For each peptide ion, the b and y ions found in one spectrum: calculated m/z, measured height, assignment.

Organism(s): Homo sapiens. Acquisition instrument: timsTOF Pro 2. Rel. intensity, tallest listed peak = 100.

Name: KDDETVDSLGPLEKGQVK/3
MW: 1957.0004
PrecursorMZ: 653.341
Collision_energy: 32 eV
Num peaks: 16
445.691 69 b8++
449.771 43 y8++
478.282 100 y9++
559.356 45 y5+
578.340 40 y11++
635.854 61 y12++
800.433 40 y15++
856.921 25 b16++
857.947 61 y16++
890.374 34 b8+
898.536 22 y8+
915.460 18 y17++
955.557 35 y9+
1003.458 22 b9+
1060.479 33 b10+
1399.659 30 b13+

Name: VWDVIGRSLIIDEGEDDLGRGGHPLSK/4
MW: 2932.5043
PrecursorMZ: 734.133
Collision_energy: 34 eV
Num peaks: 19
401.182 54 b3+
444.282 41 y4+
500.250 20 b4+
511.299 100 y10++
513.790 69 b9++
568.812 44 y11++
570.332 43 b10++
626.874 74 b11++
719.358 66 y14++
783.879 72 y15++
826.457 36 b7+
841.392 82 y16++
897.935 60 y17++
899.455 76 b16++
913.489 23 b8+
954.477 69 y18++
956.968 52 b17++
1026.573 16 b9+
1139.657 6 b10+

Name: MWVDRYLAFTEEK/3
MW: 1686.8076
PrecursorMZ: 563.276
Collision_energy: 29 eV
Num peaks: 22
276.155 15 y2+
318.127 31 b2+
362.679 16 y6++
405.198 15 y3+
482.739 22 b7++
506.246 28 y4+
578.803 19 y9++
636.317 25 y10++
642.316 24 b10++
653.314 20 y5+
685.851 100 y11++
688.324 11 b5+
706.837 20 b11++
724.351 20 y6+
771.358 22 b12++
778.891 53 y12++
837.435 16 y7+
851.387 8 b6+
964.471 11 b7+
1035.508 7 b8+
1182.576 7 b9+
1412.667 12 b11+

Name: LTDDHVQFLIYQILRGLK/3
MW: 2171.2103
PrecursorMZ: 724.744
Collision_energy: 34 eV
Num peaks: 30
215.139 42 b2+
405.193 61 b7++
445.193 70 b4+
473.319 35 y4+
495.808 100 y8++
535.269 35 b9++
552.350 93 y9++
582.252 29 b5+
586.404 39 y5+
591.811 43 b10++
681.320 29 b6+
682.427 38 y11++
699.488 30 y6+
746.456 23 y12++
795.990 39 y13++
809.379 38 b7+
827.546 16 y7+
864.520 41 y14++
922.033 42 y15++
928.507 64 b15++
956.447 43 b8+
957.018 58 b16++
979.547 32 y16++
990.609 82 y8+
1013.560 38 b17++
1030.070 33 y17++
1069.531 19 b9+
1103.693 11 y9+
1182.615 18 b10+
1345.679 32 b11+

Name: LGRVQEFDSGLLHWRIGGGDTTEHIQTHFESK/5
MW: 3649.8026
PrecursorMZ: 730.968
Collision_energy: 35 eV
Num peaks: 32
234.145 11 y2+
327.214 61 b3+
363.187 19 y3+
415.730 57 b7++
426.282 50 b4+
473.243 84 b8++
495.256 73 y8++
510.256 50 y4+
516.759 37 b9++
545.270 75 b10++
554.341 67 b5+
563.786 62 y9++
601.812 73 b11++
647.315 62 y5+
658.354 65 b12++
683.383 100 b6+
726.883 44 b13++
748.362 52 y6+
815.379 20 y14++
830.452 50 b7+
876.421 95 y7+
897.974 46 b15++
945.479 44 b8+
954.516 56 b16++
989.505 44 y8+
1006.993 62 y18++
1089.532 64 b10+
1100.032 23 y19++
1126.564 77 y9+
1202.616 31 b11+
1255.607 30 y10+
1315.700 28 b12+

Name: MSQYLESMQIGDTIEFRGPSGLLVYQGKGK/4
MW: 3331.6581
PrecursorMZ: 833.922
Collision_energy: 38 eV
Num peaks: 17
347.138 72 b3+
446.766 76 y8++
510.202 51 b4+
623.286 59 b5+
680.373 62 y6+
752.328 49 b6+
779.441 58 y7+
839.360 30 b7+
868.478 100 y16++
892.525 28 y8+
925.020 40 y17++
970.401 18 b8+
1033.057 43 y19++
1061.568 45 y20++
1062.631 5 y10+
1118.110 41 y21++
1247.660 60 y23++

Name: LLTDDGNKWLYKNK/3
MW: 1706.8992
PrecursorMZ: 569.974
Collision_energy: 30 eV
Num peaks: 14
389.251 25 y3+
552.314 30 y4+
575.822 35 y9++
633.336 32 y10++
660.335 25 b11++
665.398 16 y5+
690.849 27 y11++
729.341 20 b7+
741.373 100 y12++
797.915 76 y13++
851.477 20 y6+
857.436 24 b8+
979.572 17 y7+
1043.516 8 b9+

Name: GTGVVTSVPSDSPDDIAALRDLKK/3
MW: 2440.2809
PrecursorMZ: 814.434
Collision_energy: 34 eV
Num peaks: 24
315.166 18 b4+
414.235 40 b5+
503.319 8 y4+
514.335 6 y9++
515.282 16 b6+
602.314 14 b7+
629.362 18 y11++
659.420 11 y5+
677.888 14 y12++
701.383 28 b8+
721.404 19 y13++
778.918 16 y14++
822.434 28 y15++
870.960 100 y16++
920.494 18 y17++
964.010 33 y18++
1000.495 11 b11+
1014.534 28 y19++
1027.505 17 b21++
1027.662 13 y9+
1064.068 17 y20++
1087.527 11 b12+
1142.113 10 y22++
1142.689 9 y10+

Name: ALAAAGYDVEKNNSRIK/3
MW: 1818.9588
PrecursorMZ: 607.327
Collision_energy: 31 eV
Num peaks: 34
256.166 17 b3+
260.197 2 y2+
327.203 4 b4+
366.212 2 y6++
398.240 4 b5+
416.298 2 y3+
430.259 3 y7++
455.261 2 b6+
494.780 2 y8++
503.330 4 y4+
544.315 5 y9++
601.828 6 y10++
602.304 2 b12++
617.373 3 y5+
683.360 8 y11++
702.841 1 b14++
711.870 35 y12++
731.416 7 y6+
733.352 1 b8+
747.389 48 y13++
780.892 1 b15++
782.908 48 y14++
818.426 100 y15++
859.511 8 y7+
874.968 3 y16++
988.553 5 y8+
1087.622 3 y9+
1089.557 1 b11+
1202.649 3 y10+
1203.600 1 b12+
1365.712 1 y11+
1422.734 1 y12+
1493.771 1 y13+
1564.808 1 y14+

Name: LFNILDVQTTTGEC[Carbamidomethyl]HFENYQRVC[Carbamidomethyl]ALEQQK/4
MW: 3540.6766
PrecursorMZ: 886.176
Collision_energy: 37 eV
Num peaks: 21
261.160 62 b2+
375.203 65 b3+
488.287 61 b4+
601.371 67 b5+
711.862 94 y11++
716.394 60 y6+
716.398 49 b6+
815.466 52 b7+
833.404 100 y13++
943.525 17 b8+
975.468 43 y15++
975.493 93 y8+
1044.572 20 b9+
1055.483 64 y16++
1060.491 79 b18++
1145.620 31 b10+
1148.515 45 y18++
1199.039 6 y19++
1249.563 31 y20++
1300.087 52 y21++
1364.116 48 y22++

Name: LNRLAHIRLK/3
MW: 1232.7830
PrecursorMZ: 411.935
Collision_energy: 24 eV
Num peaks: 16
333.724 89 y5++
353.211 94 b6++
369.243 100 y6++
384.235 29 b3+
409.753 54 b7++
416.298 39 y3+
425.785 68 y7++
487.804 49 b8++
497.319 66 b4+
503.835 62 y8++
529.382 71 y4+
560.857 78 y9++
568.357 49 b5+
666.441 42 y5+
705.415 61 b6+
737.478 15 y6+